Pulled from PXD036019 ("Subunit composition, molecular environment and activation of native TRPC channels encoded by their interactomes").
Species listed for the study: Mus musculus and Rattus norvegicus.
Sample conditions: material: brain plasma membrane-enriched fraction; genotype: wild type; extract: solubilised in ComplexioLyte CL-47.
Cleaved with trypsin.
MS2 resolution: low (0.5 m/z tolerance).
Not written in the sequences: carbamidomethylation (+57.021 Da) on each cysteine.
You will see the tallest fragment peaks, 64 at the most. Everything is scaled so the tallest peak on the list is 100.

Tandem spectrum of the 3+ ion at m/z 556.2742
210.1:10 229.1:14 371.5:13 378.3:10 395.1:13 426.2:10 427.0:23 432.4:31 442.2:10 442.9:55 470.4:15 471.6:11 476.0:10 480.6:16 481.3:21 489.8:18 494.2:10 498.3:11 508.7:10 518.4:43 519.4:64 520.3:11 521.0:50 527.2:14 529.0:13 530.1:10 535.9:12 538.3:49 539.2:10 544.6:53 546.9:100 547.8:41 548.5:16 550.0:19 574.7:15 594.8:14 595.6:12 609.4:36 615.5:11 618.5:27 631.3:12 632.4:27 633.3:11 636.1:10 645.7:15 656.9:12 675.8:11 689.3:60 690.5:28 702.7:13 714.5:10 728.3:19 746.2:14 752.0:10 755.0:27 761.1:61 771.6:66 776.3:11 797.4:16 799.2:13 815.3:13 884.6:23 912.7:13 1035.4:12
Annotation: 432.4 -> y3; 519.4 -> y4; 632.4 -> y5; 689.3 -> y6; 427.0 -> y7^2+; 470.4 -> y8^2+; 521.0 -> y9^2+; 755.0 -> y13^2+; 728.3 -> b7; 815.3 -> b8; 489.8 -> b9^2+; 1035.4 -> b10; 518.4 -> b10^2+; 618.5 -> b12^2+; 761.1 -> b14^2+; 609.4 -> b12-18^2+ or b6-18; 520.3 -> y4 13C; 633.3 -> y5 13C
Suggested sequence: ASGYTFTSYGISWVK (confidence 99%)
Formula: C79H111N17O23; Monoisotopic mass: 1665.8039 Da; Intensity explained: 38%; Bond coverage: 9 of 14; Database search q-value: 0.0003; Neutral mass: 1665.801 Da